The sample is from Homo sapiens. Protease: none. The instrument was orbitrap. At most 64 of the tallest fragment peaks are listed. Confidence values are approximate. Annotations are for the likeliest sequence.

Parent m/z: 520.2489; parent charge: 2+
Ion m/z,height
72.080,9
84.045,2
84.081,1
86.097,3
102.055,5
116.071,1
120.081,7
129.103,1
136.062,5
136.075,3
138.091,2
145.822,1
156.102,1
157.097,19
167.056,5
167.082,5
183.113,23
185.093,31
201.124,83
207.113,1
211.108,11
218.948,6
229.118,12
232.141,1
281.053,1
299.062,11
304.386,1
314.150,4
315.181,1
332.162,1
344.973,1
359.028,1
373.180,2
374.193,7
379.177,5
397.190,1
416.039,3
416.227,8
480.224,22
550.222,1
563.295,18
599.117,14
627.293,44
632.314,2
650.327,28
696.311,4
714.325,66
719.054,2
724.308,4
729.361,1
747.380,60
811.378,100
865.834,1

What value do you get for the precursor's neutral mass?
The neutral mass is 1038.483 Da, from (m/z − 1.00728) × 2.

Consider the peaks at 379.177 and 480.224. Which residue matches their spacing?
The gap equals 101.047 and corresponds to threonine (T), which has a residue mass of 101.048.

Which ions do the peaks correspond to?
immonium V 72.080 | immonium E-H2O 84.045 | a_1 102.055 | immonium F 120.081 | internal PS-CO 157.097 | internal PS-H2O 167.082 | internal PS 185.093 | a_2 201.124 | b_2-H2O 211.108 | b_2 229.118 | y_2 232.141 | y_5 2+ 314.150 | internal PSF 332.162 | y_3 379.177 | y_7-H2O 2+ 397.190 | y_4-CH4SO 416.227 | y_4 480.224 | y_5-CH4SO 563.295 | y_5 627.293 | y_6-CH4SO 650.327 | y_6-H2O 696.311 | y_6 714.325 | y_7-CH4SO 747.380 | y_7 811.378

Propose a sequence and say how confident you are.
EVPSFTM[Oxidation]GR
Confidence: 0.99
Alternatives: none in contention

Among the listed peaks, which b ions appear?
b2.

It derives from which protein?
PRKR-interacting protein 1 (PRKRIP1, Q9H875), residues 176 to 184.